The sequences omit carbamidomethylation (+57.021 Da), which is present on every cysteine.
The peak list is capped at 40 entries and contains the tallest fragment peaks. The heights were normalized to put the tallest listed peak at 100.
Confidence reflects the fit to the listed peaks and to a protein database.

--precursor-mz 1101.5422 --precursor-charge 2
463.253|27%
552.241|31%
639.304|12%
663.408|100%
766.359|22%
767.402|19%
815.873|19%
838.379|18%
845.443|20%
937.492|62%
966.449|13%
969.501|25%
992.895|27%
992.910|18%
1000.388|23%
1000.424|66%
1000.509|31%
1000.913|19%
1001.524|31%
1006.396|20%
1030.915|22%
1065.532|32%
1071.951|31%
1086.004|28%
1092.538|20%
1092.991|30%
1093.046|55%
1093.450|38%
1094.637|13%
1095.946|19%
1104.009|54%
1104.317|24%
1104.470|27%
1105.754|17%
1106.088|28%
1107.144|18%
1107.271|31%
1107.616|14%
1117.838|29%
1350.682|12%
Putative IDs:
1) EAEPSPVQQEFPAEPPKPPK (90%)
Theoretical neutral mass: 2201.1004 Da; Error: -13.9 ppm; Observed mass: 2201.070 Da
What each peak is: 663.41 (y6) | 1107.62 (y10) | 1001.52 (y18²⁺) | 838.38 (b8) | 966.45 (b9) | 1092.54 (precursor-H2O²⁺) | 1093.05 (precursor-NH3²⁺)

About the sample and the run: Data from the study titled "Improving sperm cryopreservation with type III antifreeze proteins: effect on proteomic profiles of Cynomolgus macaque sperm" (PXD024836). Digestion was done with trypsin. Spectrometer: timsTOF Pro.